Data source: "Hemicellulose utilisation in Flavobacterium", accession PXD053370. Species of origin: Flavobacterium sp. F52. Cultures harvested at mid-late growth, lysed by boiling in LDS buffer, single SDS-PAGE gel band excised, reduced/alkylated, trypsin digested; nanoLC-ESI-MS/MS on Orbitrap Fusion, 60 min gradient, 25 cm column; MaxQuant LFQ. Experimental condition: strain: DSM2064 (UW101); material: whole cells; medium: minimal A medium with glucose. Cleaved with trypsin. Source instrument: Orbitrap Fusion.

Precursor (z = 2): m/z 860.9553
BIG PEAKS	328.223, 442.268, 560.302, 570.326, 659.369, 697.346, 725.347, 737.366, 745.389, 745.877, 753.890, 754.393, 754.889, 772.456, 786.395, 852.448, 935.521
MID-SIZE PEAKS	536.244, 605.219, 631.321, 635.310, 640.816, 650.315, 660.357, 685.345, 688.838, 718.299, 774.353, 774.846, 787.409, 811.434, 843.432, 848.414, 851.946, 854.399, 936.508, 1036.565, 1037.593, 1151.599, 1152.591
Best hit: TLINQDTYLVNGELK
Est. probability: 99%
Theoretical neutral mass: 1719.9043 Da | Mass error: -4.8 ppm | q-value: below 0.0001 | Neutral mass: 1719.896 Da
Ion assignments: 328.223 (b3); 442.268 (b4); 560.302 (y5); 570.326 (b5); 631.321 (y11-H2O++); 659.369 (y6); 685.345 (b6); 688.838 (y12-NH3++); 697.346 (y12++); 745.389 (y13-NH3++); 753.890 (y13++); 754.393 (y13++ iso1); 754.889 (y13++ iso2); 772.456 (y7); 786.395 (b7); 851.946 (p-H2O++); 852.448 (p-NH3++); 935.521 (y8); 1036.565 (y9); 1151.599 (y10)